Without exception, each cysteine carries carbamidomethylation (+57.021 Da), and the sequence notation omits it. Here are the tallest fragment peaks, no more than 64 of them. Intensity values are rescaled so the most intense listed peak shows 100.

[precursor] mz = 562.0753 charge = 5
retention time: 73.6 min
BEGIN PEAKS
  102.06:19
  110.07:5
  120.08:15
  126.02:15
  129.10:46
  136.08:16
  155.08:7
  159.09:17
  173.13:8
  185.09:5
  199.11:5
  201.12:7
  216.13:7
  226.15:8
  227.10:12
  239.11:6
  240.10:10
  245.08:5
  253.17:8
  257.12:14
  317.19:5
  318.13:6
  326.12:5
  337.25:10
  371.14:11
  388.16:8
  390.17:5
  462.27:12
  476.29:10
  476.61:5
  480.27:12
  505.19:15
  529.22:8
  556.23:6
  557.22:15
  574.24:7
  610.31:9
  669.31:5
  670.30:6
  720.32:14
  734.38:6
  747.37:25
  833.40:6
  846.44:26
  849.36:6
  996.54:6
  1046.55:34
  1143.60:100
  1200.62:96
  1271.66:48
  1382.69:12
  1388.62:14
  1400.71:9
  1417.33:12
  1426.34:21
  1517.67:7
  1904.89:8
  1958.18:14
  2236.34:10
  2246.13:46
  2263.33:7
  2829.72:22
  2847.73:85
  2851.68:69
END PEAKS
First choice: QQMWISKPEYDEAGPSIVHRKCF
Assignment confidence: very strong
Theoretical neutral mass: 2805.3367 Da
Cleavages seen: 13 of 22
Organism: Mus musculus
Precursor neutral mass: 2805.340 Da
Order not shown by the fragments: I5-K7, P8-D11, S16-I17, R20-K21, C22-F23
Identified fragments:
  102.06 immonium E
  110.07 immonium H
  120.08 immonium F
  136.08 immonium Y
  155.08 internal GP
  159.09 immonium W
  173.13 internal IS-CO
  185.09 internal PS
  199.11 internal PE-CO
  201.12 internal IS
  216.13 internal SK
  226.15 internal KP
  227.10 internal PE
  239.11 b2-H2O
  240.10 b2-NH3
  245.08 internal DE
  257.12 b2
  318.13 internal MW
  326.12 y2
  371.14 b3-NH3
  388.16 b3
  390.17 internal PEY
  505.19 internal PEYD
  556.23 b4-H2O
  557.22 b4-NH3
  574.24 b4
  610.31 y4
  669.31 b5-H2O
  670.30 b5-NH3
  747.37 y5
  846.44 y6
  1046.55 y8
  1143.60 y9
  1200.62 y10
  1271.66 y11
  1382.69 y12-H2O
  1388.62 b11-H2O
  1400.71 y12
  1517.67 b12-H2O
  1904.89 y16

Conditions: Sample organism: Mus musculus. The peptides were not produced by a protease digestion step. Measured on Q Exactive.